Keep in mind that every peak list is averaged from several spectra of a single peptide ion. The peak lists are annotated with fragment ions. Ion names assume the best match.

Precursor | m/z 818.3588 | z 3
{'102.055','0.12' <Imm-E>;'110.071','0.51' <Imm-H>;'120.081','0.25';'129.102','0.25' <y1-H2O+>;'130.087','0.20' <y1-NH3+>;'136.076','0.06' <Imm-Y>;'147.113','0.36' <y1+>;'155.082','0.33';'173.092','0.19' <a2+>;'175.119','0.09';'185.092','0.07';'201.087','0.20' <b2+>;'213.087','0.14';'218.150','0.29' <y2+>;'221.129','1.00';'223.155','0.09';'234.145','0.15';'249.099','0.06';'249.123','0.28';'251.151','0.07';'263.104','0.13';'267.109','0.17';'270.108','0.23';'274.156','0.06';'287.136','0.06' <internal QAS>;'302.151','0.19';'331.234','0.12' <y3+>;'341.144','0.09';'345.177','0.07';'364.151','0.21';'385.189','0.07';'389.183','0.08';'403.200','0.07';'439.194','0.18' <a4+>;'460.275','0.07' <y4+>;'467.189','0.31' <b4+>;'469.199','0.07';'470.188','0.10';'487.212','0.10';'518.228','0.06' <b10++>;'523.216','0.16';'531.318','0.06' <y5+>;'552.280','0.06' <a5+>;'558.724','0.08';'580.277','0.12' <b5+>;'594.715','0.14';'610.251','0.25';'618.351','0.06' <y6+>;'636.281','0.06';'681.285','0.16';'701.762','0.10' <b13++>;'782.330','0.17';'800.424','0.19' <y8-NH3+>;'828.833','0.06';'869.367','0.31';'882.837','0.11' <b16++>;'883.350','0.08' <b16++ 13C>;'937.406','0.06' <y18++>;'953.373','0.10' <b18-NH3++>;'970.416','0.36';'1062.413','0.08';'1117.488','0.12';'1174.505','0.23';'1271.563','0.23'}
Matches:
* AEEHISSSHGDVDYAQASAELAK + a potassium ion in place of a proton (+37.956 Da) (site open) [99%]
Taxon: Escherichia coli

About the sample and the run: Organism of origin: Escherichia coli. Peptide fragmentation: HCD.